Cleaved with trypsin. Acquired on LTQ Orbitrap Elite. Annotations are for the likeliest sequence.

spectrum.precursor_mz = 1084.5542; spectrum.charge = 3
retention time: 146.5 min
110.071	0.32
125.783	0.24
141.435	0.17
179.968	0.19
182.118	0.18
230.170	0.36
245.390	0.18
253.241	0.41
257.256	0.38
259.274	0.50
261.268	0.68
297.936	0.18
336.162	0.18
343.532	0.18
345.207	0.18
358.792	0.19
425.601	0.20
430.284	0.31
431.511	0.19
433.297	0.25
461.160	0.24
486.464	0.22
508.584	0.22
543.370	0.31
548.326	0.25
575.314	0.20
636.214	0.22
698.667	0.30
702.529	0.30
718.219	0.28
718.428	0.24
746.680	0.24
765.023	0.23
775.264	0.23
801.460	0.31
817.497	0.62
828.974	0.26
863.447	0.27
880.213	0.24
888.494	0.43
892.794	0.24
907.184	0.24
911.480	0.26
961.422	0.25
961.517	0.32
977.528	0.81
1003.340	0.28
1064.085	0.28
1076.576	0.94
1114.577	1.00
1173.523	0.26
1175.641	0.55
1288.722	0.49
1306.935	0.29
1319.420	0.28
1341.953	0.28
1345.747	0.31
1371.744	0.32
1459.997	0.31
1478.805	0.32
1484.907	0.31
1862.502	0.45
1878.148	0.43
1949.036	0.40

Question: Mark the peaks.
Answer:
433.297: y2
548.326: y3
718.428: y5
817.497: y6
977.528: y7
1114.577: y8
430.284: b2
543.370: b3
801.460: b7
888.494: b8
1076.576: b10
1175.641: b11
1288.722: b12
1345.747: b13
461.160: int C(+57.02)YH
110.071: immonium H
230.170: intact tag

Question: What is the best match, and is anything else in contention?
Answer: (+229.16)-TVLSGGGSTSVIGPDGSIC(+57.02)YHC(+57.02)VGLDGK(+229.16) [99%]

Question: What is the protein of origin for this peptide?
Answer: Uncharacterized protein (MGAL_10B054671, A0A8B6E647), residues 804 to 831.